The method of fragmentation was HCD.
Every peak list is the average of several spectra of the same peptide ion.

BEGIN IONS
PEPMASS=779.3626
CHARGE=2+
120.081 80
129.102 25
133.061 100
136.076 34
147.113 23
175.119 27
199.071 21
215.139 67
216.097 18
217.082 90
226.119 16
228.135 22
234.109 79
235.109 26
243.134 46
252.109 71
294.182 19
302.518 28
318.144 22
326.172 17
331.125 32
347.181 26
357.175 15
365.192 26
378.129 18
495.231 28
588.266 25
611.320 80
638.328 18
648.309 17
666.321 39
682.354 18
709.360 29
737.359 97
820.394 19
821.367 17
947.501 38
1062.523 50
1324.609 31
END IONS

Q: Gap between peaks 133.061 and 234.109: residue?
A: The difference is 101.048, which corresponds to threonine (T), residue mass 101.048.

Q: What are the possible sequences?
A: IENATHAPLDFDTN
How sure: 99%
Lower-ranked matches: -

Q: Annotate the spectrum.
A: y1 (133.06); b7 (737.36); y2-NH3 (217.08); immonium F (120.08); y2 (234.11); a2 (215.14); b10 (1062.52); b2 (243.13); b6 (666.32); b9 (947.50); y3-H2O (331.13); b12 (1324.61); a7 (709.36); y2 isotope (235.11); internal PLDFD (588.27); a6 (638.33); y2-H2O (216.10); internal DFD (378.13); internal PLD (326.17); y7 (821.37); b6-H2O (648.31); b3 (357.18)

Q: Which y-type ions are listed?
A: y1, y2 and y7.